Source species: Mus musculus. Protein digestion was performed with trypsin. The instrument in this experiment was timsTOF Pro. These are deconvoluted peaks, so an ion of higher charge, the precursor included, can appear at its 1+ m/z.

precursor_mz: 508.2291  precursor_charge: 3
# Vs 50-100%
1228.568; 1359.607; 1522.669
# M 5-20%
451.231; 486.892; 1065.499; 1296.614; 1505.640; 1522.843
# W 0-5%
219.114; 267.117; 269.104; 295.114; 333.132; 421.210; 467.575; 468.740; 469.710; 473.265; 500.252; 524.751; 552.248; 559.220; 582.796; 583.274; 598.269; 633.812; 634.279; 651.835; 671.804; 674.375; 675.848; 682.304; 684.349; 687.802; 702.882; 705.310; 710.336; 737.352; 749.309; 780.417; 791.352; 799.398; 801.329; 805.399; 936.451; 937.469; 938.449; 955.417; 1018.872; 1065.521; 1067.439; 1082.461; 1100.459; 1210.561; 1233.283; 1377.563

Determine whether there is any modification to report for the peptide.
Yes, it carries hydroxyisobutyrylation on K6 and oxidation on M7.

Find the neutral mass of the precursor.
1521.665 Da; that is (m/z − 1.00728) times 3.

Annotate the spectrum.
m/z 799.398: y5+
m/z 936.451: y6+ +H
m/z 468.740: y6++
m/z 1065.499: y7+ +E
m/z 1228.568: y8+ +Y
m/z 1359.607: y9+ +M
m/z 295.114: b2+ +YM
m/z 469.710: b6++
m/z 421.210: y3-NH3+
m/z 524.751: y7-NH3++
m/z 1210.561: y8-H2O+
m/z 671.804: y9-NH3++
m/z 1067.439: b7-H2O+
m/z 267.117: a2+
m/z 486.892: precursor-CH4SO+++
m/z 1522.669: precursor+

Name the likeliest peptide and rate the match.
YMYEHK(hib)M(ox)YQK (prob. 90%)